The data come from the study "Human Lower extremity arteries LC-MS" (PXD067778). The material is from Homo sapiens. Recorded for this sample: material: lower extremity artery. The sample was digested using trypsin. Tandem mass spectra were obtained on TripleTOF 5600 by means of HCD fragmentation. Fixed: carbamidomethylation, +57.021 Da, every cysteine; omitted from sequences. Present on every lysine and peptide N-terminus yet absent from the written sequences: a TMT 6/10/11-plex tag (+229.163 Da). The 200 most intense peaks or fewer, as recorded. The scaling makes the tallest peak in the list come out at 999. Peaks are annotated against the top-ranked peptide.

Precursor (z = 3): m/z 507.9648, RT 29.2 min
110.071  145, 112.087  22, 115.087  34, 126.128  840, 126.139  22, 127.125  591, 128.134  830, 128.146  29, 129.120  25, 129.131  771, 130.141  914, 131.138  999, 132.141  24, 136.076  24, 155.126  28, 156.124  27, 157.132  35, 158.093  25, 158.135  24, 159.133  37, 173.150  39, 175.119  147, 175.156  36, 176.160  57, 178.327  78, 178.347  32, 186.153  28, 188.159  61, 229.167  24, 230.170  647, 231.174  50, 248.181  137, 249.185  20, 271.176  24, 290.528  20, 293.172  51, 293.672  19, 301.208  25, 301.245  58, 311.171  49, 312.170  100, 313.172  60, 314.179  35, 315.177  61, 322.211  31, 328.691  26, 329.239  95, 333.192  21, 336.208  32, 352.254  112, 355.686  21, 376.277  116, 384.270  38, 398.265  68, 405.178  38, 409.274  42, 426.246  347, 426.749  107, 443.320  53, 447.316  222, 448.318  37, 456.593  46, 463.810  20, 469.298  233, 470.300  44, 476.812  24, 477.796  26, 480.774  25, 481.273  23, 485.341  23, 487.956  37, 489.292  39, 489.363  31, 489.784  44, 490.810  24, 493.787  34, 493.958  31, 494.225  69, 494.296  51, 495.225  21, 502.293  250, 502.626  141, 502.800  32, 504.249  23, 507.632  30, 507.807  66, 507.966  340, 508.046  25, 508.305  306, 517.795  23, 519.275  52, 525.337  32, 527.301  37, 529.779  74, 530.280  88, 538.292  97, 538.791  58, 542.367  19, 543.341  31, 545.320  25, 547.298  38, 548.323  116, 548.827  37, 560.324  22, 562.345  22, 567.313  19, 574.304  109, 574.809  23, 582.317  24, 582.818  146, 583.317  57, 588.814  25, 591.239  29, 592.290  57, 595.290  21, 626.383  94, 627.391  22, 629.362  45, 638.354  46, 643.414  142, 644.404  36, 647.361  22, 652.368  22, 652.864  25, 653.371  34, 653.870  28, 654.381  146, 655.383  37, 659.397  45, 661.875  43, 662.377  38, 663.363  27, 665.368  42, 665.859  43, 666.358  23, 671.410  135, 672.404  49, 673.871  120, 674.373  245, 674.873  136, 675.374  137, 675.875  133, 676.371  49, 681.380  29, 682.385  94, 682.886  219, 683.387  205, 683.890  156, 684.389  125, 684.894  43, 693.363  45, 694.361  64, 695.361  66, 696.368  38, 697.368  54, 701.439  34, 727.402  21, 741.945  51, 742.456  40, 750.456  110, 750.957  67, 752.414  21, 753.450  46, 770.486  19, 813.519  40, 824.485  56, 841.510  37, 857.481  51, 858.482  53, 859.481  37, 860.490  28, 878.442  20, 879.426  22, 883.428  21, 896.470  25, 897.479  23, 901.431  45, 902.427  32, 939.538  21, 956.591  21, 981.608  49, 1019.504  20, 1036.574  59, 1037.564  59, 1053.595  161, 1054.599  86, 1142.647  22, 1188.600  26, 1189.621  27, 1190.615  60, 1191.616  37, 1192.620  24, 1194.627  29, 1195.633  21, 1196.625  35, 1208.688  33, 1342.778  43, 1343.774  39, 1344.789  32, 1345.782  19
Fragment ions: 376.277 [y(1) +K] | 447.316 [y(2) +A] | 681.380 [y(4) +PD(na)] | 752.414 [y(5) +A] | 426.246 [y(6)^2 +V] | 1037.564 [y(8) +GE] | 519.275 [y(8)^2] | 329.239 [b(1) +V] | 485.341 [b(2) +R] | 542.367 [b(3) +G] | 671.410 [b(4) +E] | 336.208 [b(4)^2] | 770.486 [b(5) +V] | 841.510 [b(6) +A] | 538.292 [b(8)^2 +PD(na)] | 663.363 [y(4)-H2O] | 588.814 [y(9)-NH3^2] | 525.337 [b(3)-NH3] | 654.381 [b(4)-NH3] | 753.450 [b(5)-NH3] | 824.485 [b(6)-NH3] | 529.779 [b(8)-NH3^2] | 301.245 [a(1)] | 643.414 [a(4)] | 813.519 [a(6)] | 502.293 [p-NH3^3] | 507.966 [p^3] | 405.178 [internal-VAPD(na)] | 112.087 [immonium R-NH3] | 230.170 [cleaved tag] | 126.128 [reporter ion] | 127.125 [reporter ion] | 128.134 [reporter ion] | 129.131 [reporter ion] | 130.141 [reporter ion] | 131.138 [reporter ion] | 132.141 [reporter ion M+1] | 231.174 [cleaved tag M+1] | 426.749 [y(6)^2 M+1] | 448.318 [y(2) M+1] | 502.626 [p-NH3^3 M+1] | 508.305 [p^3 M+1] | 530.280 [b(8)-NH3^2 M+1] | 538.791 [b(8)^2 M+1] | 655.383 [b(4)-NH3 M+1]
Likeliest peptide: VRGEVAPDAK, carrying a sodium ion in place of a proton (+21.982 Da) at an undetermined site - 0.90
Taxon: Homo sapiens
Observed mass: 1520.873 Da